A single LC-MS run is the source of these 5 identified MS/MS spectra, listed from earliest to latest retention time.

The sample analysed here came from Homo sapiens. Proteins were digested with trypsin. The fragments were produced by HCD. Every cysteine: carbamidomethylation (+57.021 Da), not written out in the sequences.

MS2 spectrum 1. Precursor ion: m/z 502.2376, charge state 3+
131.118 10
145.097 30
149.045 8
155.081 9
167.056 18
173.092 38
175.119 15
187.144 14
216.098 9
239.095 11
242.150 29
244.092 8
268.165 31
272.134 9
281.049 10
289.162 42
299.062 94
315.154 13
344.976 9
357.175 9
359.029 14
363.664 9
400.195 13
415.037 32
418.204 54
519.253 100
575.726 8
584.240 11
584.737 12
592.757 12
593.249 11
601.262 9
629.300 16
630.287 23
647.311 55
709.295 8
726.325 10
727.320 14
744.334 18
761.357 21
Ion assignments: y1 at 175.12, y2 at 289.16, y3 at 418.20, y4 at 519.25, y5 at 647.31, y6 at 761.36, b2 at 173.09, y2-NH3 at 272.13, y3-H2O at 400.20, y5-H2O at 629.30, y5-NH3 at 630.29, y5-H2O^2 at 315.15, y6-NH3 at 744.33, y10-H2O^2 at 601.26, b2-H2O at 155.08, b3-H2O at 268.17, b7-NH3 at 727.32, a2 at 145.10, int(NT) at 216.10, int(LQ) at 242.15, int(QD) at 244.09, int(LQD) at 357.18
Sequence: ATLQDNTNQTENR
Estimated probability: 99%
Mods: none
Error: -0.3 ppm
Taxon: Homo sapiens

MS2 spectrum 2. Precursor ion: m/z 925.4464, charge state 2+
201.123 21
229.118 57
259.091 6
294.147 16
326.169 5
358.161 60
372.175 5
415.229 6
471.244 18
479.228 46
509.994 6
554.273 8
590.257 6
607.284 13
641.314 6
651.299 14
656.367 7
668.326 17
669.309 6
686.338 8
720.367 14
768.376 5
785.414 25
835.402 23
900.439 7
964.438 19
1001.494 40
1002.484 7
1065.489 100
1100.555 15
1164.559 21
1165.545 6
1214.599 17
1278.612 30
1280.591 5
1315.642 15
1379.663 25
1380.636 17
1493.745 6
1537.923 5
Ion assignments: y2 at 294.15, y4 at 479.23, y5 at 607.28, y6 at 720.37, y7 at 835.40, y8 at 964.44, y9 at 1065.49, y10 at 1164.56, y11 at 1278.61, y12 at 1379.66, b2 at 229.12, b3 at 358.16, b4 at 471.24, b6 at 686.34, b7 at 785.41, y4-CH4SO at 415.23, y5-NH3 at 590.26, y8-CH4SO at 900.44, y9-CH4SO at 1001.49, y10-CH4SO at 1100.56, y11-CH4SO at 1214.60, y12-CH4SO at 1315.64, b5-H2O at 554.27, b6-H2O at 668.33, b6-NH3 at 669.31, b7-NH3 at 768.38, a2 at 201.12, int(EE) at 259.09, int(EEL) at 372.18
Sequence: VEELTNVTEDLQGQM(+15.99)K
Estimated probability: 99%
Mods: oxidation on M15
Error: +0.4 ppm
Taxon: Homo sapiens

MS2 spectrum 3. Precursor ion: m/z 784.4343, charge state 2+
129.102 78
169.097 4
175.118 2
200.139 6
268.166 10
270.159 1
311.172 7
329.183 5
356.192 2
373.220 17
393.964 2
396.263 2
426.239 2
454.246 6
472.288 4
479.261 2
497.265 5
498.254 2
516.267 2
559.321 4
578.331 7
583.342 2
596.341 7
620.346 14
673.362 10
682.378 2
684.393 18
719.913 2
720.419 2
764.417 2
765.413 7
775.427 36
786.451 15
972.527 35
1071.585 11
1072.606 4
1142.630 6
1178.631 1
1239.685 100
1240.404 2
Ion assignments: y1 at 175.12, y3 at 373.22, y4 at 472.29, y5 at 559.32, y6 at 673.36, y7 at 786.45, y8 at 972.53, y9 at 1071.59, y10 at 1142.63, y11 at 1239.69, y11^2 at 620.35, y12^2 at 684.39, y13^2 at 719.91, b3 at 329.18, b4 at 426.24, b6 at 596.34, y3-NH3 at 356.19, b3-H2O at 311.17, b5-H2O at 479.26, b6-H2O at 578.33, b7-H2O at 764.42, b11-NH3 at 1178.63, p-H2O^2 at 775.43, int(PA) at 169.10, int(AK) at 200.14, int(PAV) at 268.17, int(KPAV) at 396.26, int(PAVW) at 454.25, y13^2 M+1 at 720.42
Sequence: EAKPAVWLNSVPTR
Estimated probability: 99%
Mods: none
Error: +1.4 ppm
Taxon: Homo sapiens

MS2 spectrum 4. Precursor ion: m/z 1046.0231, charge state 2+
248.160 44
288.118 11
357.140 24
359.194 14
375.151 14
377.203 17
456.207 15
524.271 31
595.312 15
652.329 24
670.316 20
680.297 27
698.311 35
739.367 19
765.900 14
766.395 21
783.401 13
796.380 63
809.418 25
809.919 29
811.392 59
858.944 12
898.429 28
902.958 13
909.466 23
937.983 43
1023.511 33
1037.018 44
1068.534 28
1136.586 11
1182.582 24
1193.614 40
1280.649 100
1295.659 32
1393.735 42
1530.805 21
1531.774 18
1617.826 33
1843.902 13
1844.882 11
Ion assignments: y2 at 248.16, y3 at 377.20, y4 at 524.27, y5 at 595.31, y6 at 652.33, y7 at 739.37, y8 at 796.38, y9 at 909.47, y10 at 1023.51, y11 at 1136.59, y12 at 1193.61, y13 at 1280.65, y14 at 1393.74, y15 at 1530.81, y15^2 at 765.90, y16 at 1617.83, y16^2 at 809.42, y17^2 at 858.94, y19^2 at 937.98, b3 at 288.12, b4 at 375.15, b7 at 698.31, b8 at 811.39, b9 at 898.43, b11 at 1068.53, b12 at 1182.58, b13 at 1295.66, b19 at 1843.90, y3-H2O at 359.19, b4-H2O at 357.14, b5-H2O at 456.21, b7-H2O at 680.30, a7 at 670.32, a8 at 783.40, p-H2O^2 at 1037.02, y15^2 M+1 at 766.40, y16^2 M+1 at 809.92
Sequence: TDASVSHLSGLNIGSGAFETK
Estimated probability: 99%
Mods: none
Error: +1.7 ppm
Taxon: Homo sapiens

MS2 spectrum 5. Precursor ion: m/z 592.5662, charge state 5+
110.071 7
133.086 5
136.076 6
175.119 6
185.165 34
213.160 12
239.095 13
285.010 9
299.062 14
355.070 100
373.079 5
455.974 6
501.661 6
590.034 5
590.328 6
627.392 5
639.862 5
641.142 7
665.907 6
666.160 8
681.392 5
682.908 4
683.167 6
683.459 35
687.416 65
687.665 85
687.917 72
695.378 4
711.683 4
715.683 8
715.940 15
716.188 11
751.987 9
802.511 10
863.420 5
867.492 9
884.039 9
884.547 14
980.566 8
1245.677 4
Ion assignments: y1 at 175.12, y11^2 at 683.46, y11^3 at 455.97, y12^2 at 751.99, y12^3 at 501.66, y13^2 at 802.51, y14^2 at 884.04, y15^3 at 627.39, b2 at 213.16, a2 at 185.17, Imm-H at 110.07, Imm-Y at 136.08, y14^2 M+1 at 884.55
Sequence: VLSVARPGLWLYTHPLIKLLFLPRR
Estimated probability: 90%
Mods: none
Error: +3.3 ppm
Taxon: Homo sapiens